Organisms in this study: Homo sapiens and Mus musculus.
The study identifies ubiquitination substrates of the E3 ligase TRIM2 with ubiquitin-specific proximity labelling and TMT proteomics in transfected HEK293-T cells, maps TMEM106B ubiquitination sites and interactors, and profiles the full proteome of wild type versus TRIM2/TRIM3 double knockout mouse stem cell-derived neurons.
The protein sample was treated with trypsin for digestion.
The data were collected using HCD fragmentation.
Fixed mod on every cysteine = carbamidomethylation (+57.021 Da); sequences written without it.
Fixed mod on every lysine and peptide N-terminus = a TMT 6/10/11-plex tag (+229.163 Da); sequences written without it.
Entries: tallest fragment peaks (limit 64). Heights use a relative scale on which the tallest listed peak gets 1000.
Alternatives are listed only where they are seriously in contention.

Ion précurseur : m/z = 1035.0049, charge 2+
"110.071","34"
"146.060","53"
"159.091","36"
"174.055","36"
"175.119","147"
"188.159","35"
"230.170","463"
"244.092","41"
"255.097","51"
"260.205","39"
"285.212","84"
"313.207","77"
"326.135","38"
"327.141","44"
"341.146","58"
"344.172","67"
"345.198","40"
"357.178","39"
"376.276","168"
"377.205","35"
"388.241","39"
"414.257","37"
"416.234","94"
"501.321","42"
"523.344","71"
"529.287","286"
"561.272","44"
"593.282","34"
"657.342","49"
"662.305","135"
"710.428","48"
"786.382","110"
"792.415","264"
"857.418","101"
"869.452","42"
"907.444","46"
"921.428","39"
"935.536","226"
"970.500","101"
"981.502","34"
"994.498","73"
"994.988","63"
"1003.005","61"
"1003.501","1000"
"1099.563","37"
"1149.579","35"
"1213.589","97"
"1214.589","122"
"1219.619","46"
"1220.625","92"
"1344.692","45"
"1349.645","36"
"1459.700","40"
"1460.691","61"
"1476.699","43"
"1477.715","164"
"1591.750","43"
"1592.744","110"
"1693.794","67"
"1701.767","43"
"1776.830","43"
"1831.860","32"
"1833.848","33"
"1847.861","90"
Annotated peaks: 175.119 y1, 792.415 y5, 907.444 y6, 1219.619 y9, 1591.750 y12, 377.205 b1, 593.282 b3, 344.172 y2-NH3, 662.305 y4-NH3, 1459.700 y11-NH3, 414.257 b2-CH4SO, 657.342 b4-CH4SO, 786.382 b5-CH4SO, 857.418 b6-CH4SO, 970.500 b7-CH4SO, 1213.589 b9-CH4SO, 1003.005 precursor-CH4SO^2, 159.091 W immonium, 230.170 intact tag, 1214.589 b9-CH4SO iso1, 1460.691 y11-NH3 iso1
Peptide candidates:
#1 M(ox)TDQEAIQDLW(kyn)QWR [moderate]
#2 M(ox)TDQEAIQDLWQW(kyn)R [very low]
The fragments leave the site open.
Neutral mass: 2067.995 Da